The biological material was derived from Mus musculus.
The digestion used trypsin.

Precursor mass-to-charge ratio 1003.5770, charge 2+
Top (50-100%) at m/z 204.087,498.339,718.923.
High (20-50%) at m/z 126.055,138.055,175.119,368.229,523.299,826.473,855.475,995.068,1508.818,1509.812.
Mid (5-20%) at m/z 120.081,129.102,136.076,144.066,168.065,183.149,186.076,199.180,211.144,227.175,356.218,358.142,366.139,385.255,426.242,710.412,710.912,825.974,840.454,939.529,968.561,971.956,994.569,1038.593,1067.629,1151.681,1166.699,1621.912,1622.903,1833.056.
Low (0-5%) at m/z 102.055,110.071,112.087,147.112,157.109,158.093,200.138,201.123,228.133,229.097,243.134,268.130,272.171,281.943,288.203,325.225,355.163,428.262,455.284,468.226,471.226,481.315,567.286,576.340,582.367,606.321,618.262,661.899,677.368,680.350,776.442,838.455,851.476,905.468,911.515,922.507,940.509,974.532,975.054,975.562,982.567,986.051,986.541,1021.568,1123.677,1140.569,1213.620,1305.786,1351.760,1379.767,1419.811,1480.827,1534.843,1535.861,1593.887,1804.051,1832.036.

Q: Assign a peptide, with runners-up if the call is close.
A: LLEVDNRVVLPMELPIR, 99%

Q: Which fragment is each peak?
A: 718.923 y12++ | 498.339 y4 | 175.119 y1 | 1509.812 b13 isotope | 1508.818 b13 | 855.475 y7 | 826.473 y14++ isotope | 368.229 y3-NH3 | 995.068 precursor-NH3++ | 1166.699 y10 | 825.974 y14++ | 1067.629 y9 | 968.561 y8 | 1151.681 b10 | 385.255 y3 | 227.175 b2 | 1622.903 b14 isotope | 199.180 a2 | 356.218 b3 | 1621.912 b14 | 183.149 LP-CO internal | 939.529 b8 | 1038.593 b9 | 358.142 PME internal | 211.144 LP internal | 710.912 y12-NH3++ isotope | 840.454 b7 | 994.569 precursor-H2O++ | 710.412 y12-NH3++ | 1804.051 a16 | 243.134 LE internal | 776.442 y13++ | 1480.827 a13 | 1379.767 b12 | 1123.677 a10 | 1832.036 b16 | 471.226 LPME internal | 661.899 y11++ | 1534.843 y13-NH3 | 838.455 y7-NH3 | 157.109 y1-H2O | 481.315 y4-NH3 | 288.203 y2 | 851.476 b15-NH3++ | 922.507 b8-NH3 | 1305.786 y11-NH3 | 1021.568 b9-NH3 | 112.087 immonium R-NH3 | 1419.811 y12-NH3 | 158.093 y1-NH3 | 455.284 b4 | 102.055 immonium E | 576.340 b10++

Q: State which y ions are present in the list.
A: y1, y2, y3, y4, y7, y8, y9, y10, y11, y12, y13 and y14.

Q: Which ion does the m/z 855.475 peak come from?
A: m/z 855.475 is assigned as y7, that is, the last 7 residues (PMELPIR), charge 1+.